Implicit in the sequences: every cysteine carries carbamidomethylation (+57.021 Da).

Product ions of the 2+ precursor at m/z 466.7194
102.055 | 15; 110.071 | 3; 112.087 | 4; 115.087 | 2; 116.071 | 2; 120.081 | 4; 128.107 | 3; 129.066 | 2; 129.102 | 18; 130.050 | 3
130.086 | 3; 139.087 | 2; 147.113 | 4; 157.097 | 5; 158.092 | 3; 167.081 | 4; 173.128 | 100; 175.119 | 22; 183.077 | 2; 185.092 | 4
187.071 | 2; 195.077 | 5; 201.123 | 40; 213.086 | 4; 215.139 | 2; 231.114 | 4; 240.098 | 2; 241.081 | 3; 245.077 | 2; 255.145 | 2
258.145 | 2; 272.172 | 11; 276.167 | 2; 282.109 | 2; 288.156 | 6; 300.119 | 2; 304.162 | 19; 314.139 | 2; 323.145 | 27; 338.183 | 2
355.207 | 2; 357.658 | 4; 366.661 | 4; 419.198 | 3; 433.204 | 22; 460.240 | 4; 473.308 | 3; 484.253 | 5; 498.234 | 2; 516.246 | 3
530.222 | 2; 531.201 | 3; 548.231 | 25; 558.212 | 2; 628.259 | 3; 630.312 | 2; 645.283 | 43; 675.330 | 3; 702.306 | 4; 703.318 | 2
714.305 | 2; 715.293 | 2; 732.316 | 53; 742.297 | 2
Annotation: a2 (173.128), y6 (732.316), y5 (645.283), b2 (201.123), y5(2+) (323.145), y4 (548.231), y1 (175.119), y3 (433.204), y2 (304.162), immonium E (102.055), b3 (288.156), int SP-CO (157.097), immonium R-NH3 (112.087), int SP (185.092), int PD (213.086), int SP-H2O (167.081), y6-H2O(2+) (357.658), y6(2+) (366.661), y1-NH3 (158.092), y4-NH3 (531.201), y5-NH3 (628.259), y6-NH3 (715.293), y5-H2O(2+) (314.139), y6-H2O (714.305), y4-H2O (530.222), int SPD-H2O (282.109), int SPD (300.119), int DE (245.077)
Plausible peptides: {"SLSPDEER": "firm, 99%"}
Modifications: none | Chemical formula: C37H61N11O17 | Calculated monoisotopic mass: 931.4247 Da | Mass error: -0.5 ppm | Explained intensity: 78% | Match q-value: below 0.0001 | From protein: Telomere-associated protein RIF1 (RIF1, Q5UIP0) | Residues: 2391-2398 | Organism: Homo sapiens | Neutral mass: 931.424 Da

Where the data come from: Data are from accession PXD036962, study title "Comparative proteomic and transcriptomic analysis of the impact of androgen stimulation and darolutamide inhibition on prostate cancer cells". The biological material was derived from Homo sapiens. Sample conditions: strain: VCaP; material: prostate cancer cell line. The protease used was trypsin. Tandem mass spectra were obtained on Q Exactive Plus by means of HCD fragmentation.